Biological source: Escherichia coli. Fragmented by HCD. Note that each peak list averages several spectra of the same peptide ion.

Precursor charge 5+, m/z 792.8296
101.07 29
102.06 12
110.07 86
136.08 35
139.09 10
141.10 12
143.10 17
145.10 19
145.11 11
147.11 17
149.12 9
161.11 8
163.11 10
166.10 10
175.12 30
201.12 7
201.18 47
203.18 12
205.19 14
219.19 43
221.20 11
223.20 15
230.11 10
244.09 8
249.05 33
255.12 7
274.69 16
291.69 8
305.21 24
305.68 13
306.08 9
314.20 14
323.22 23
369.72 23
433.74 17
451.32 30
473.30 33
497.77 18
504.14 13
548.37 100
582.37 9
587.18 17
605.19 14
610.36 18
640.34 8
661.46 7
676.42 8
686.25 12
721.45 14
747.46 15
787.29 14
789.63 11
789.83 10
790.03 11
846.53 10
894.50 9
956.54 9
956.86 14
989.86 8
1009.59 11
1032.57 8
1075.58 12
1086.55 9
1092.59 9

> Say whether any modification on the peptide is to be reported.
Yes. Present: an iTRAQ 8-plex tag on the N-terminus and an iTRAQ 8-plex tag on K21.

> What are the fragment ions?
y1 +R 175.12
y5 676.42
y6 +A 747.46
y7 +V 846.53
y8 +Y 1009.59
y9++ +K[+304.2054] 721.45
y16++ 1092.59
y20+++ 894.50
b2 +[+304.2054]-PA 473.30
b3 +H 610.36
b3++ 305.68
b4++ +Q 369.72
b5++ +Q 433.74
b6++ +Q 497.77
b9++ +VAD 640.34
a3 582.37
imm(Q) 101.07
imm(E) 102.06
imm(H) 110.07
imm(Y) 136.08
intact tag 305.21

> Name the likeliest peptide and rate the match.
[+304.2054]-PAHQQQVADILRDPEASENDK[+304.2054]YVALQFLR (99%)

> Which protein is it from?
Fumarate hydratase class I, aerobic (fumA, P0AC33), residues 64 to 92.